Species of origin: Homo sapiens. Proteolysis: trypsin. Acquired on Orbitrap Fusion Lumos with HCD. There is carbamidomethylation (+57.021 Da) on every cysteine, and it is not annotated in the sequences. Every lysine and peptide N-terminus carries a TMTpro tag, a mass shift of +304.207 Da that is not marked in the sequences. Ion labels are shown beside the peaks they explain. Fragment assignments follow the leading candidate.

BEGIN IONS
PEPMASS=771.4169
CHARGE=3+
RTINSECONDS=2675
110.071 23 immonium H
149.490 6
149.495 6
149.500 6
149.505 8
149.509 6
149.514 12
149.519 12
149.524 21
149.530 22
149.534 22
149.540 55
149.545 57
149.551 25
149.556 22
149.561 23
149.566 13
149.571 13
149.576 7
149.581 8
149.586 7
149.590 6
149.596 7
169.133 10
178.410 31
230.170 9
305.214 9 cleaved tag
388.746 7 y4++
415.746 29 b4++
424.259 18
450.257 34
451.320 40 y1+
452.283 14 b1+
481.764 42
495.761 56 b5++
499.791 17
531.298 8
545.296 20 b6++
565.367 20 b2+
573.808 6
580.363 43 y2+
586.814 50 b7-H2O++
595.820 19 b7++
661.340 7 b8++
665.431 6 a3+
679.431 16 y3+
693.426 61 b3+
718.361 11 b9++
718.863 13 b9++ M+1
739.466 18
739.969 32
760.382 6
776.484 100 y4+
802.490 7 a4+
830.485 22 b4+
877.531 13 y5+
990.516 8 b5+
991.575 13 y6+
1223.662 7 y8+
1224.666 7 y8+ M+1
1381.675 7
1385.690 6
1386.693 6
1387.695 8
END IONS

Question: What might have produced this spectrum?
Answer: FLQHCVTMNTPVEK (0.99)

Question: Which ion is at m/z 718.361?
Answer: The peak at m/z 718.361 is the ion b9++, which here means the first 9 residues (FLQHCVTMN), charge 2+.

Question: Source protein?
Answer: Leucine-rich PPR motif-containing protein, mitochondrial (LRPPRC, P42704), residues 376 to 389.